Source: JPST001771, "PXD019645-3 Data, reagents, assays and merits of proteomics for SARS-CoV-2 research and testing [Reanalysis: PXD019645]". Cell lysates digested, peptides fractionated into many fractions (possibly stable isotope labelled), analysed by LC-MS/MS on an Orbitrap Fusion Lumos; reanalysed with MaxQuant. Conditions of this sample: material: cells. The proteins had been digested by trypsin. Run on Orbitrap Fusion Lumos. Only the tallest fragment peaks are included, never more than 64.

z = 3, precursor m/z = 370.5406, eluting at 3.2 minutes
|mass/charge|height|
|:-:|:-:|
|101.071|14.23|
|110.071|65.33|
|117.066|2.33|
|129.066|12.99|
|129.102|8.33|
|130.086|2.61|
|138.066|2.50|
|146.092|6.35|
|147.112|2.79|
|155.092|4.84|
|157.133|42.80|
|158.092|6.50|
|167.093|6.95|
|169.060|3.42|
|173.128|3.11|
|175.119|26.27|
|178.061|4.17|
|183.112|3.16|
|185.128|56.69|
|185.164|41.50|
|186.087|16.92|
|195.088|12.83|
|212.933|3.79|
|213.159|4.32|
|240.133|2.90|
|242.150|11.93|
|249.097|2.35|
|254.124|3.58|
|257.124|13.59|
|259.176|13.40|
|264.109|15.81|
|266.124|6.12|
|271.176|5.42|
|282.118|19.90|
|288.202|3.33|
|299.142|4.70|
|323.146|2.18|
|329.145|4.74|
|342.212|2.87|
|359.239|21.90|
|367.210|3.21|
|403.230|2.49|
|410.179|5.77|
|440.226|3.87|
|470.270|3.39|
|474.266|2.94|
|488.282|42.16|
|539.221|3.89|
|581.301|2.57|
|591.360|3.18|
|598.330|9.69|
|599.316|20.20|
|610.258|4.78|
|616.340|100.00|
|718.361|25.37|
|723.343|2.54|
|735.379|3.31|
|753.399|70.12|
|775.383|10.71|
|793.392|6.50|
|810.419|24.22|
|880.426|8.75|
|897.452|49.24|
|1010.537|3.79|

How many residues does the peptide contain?
10 residues long.

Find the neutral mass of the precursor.
(m/z − 1.00728) × 3 = 1108.600 Da.

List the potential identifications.
VISGHQEALR
ID confidence: near certain

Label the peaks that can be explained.
101.071,immonium Q
110.071,immonium H
157.133,int. AL-CO
158.092,y1-NH3
167.093,int. GH-CO
175.119,y1
185.128,int. AL
185.164,a2
195.088,int. GH
213.159,b2
264.109,int. SGH-H2O
266.124,int. HQ
271.176,y2-NH3
282.118,int. SGH
288.202,y2
323.146,int. GHQ
329.145,int. QEA
342.212,y3-NH3
359.239,y3
410.179,int. SGHQ
440.226,y8-H2O++
470.270,y4-H2O
488.282,y4
598.330,y5-H2O
599.316,y5-NH3
616.340,y5
753.399,y6
793.392,y7-NH3
810.419,y7
880.426,y8-NH3
897.452,y8
1010.537,y9

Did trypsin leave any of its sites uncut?
It has none.

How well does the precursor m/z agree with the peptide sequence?
The expected m/z is 370.5402, making the error +1.0 ppm.

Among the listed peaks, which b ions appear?
b2.